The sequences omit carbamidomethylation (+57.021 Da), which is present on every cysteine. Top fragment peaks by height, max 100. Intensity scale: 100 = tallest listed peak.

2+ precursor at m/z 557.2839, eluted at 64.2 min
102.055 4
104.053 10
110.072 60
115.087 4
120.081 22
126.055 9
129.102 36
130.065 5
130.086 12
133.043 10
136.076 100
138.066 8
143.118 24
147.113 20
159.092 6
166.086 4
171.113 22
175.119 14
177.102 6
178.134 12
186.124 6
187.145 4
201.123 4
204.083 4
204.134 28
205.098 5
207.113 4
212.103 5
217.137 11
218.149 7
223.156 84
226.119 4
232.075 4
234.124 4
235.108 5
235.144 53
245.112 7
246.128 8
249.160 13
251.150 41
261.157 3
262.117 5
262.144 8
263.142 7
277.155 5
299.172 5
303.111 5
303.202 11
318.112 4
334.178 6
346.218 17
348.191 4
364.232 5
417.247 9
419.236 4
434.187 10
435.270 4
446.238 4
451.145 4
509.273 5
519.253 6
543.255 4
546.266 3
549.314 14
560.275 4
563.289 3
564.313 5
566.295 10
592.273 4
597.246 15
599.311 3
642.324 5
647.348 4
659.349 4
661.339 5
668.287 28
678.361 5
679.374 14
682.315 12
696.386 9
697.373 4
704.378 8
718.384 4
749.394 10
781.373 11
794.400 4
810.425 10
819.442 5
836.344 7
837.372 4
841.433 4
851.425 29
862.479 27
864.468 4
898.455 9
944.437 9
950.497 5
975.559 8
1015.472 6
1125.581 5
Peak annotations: 147.113: y1, 218.149: y2, 509.273: y5, 566.295: y6, 679.374: y7, 794.400: y8, 851.425: y9, 950.497: y10, 263.142: b2, 129.102: y1-18, 130.086: y1-17, 201.123: y2-17, 235.144: a2, 334.178: LGY internal, 136.076: Y immonium
Assignment: YVGDLGYGAAK (0.98)
PTMs: none
Chemical formula: C51H76N12O16
Monoisotopic mass: 1112.5502 Da
Mass error: +2.7 ppm
Explained intensity: 27%
Backbone bonds with an ion: 8 of 10
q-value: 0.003
Source protein: RRM domain-containing protein (DPMN_015125, A0A9D4NC80)
Position in protein: 11-21
Precursor neutral mass: 1112.553 Da
Termini: one end was not made by the enzyme

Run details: The sample is from Dreissena rostriformis bugensis. Sample conditions: material: digestive gland. Digestion of the proteins employed trypsin. Analysis was carried out on Q Exactive HF-X.